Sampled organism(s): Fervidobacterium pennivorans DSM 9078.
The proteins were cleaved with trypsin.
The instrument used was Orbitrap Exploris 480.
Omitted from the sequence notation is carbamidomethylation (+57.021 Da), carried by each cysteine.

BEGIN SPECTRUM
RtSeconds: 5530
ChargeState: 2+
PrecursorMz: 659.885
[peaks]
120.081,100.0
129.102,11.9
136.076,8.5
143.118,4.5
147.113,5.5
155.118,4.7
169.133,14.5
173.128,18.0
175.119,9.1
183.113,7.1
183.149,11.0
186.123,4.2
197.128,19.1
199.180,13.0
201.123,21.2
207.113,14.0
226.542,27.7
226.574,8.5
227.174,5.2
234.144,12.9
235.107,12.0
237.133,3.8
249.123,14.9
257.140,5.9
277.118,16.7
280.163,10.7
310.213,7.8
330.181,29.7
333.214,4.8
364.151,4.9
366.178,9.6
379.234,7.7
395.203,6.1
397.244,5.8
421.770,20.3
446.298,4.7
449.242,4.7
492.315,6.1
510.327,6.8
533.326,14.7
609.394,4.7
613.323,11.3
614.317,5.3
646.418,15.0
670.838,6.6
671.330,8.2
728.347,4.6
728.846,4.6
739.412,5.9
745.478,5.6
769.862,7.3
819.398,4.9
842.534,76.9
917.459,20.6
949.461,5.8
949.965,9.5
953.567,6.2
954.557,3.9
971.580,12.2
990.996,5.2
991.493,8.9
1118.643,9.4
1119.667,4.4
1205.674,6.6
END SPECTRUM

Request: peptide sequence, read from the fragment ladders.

The precursor at m/z 659.885, charge 2+, has a neutral mass of 1317.755 Da.

The y ions, taken from the C-terminus, build up from water plus a proton (19.018):
y1 147.113: +128.095 = K
y2 234.144: +87.031 = S
y3 333.214: +99.070 = V
y4 446.298: +113.084 = L/I
y5 533.326: +87.028 = S
y6 646.418: +113.092 = L/I
y7 745.478: +99.060 = V
y8 842.534: +97.056 = P
y9 971.580: +129.046 = E
y10 1118.643: +147.063 = F
y11 1205.674: +87.031 = S
Subtracting the last y ion from MH+: 113.09 = L/I

Matched peptide: LSFEPVISLVSK. Calculated mass: 1317.754 Da. The masses do not tell L from I, so that choice is not read from the ladders.

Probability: 99%
Annotated peaks:
- imm F, 120.081
- y8, 842.534
- b3-H2O, 330.181
- b2, 201.123
- y8 2+, 421.770
- int. PV, 197.128
- a2, 173.128
- int. FE, 277.118
- y6, 646.418
- int. FE-CO, 249.123
- y5, 533.326
- int. PV-CO, 169.133
- int. SF-CO, 207.113
- y2, 234.144
- y9, 971.580
- int. SF, 235.107
- y1-H2O, 129.102
- y10, 1118.643
- int. PVI, 310.213
- b2-H2O, 183.113
- int. PVISL, 510.327
- y11, 1205.674
- y9-H2O, 953.567
- int. PVIS, 397.244
- y7, 745.478
- y1, 147.113
- int. SFE, 364.151
- y3, 333.214
- y4, 446.298
- int. PVISLV, 609.394
- y9-NH3, 954.557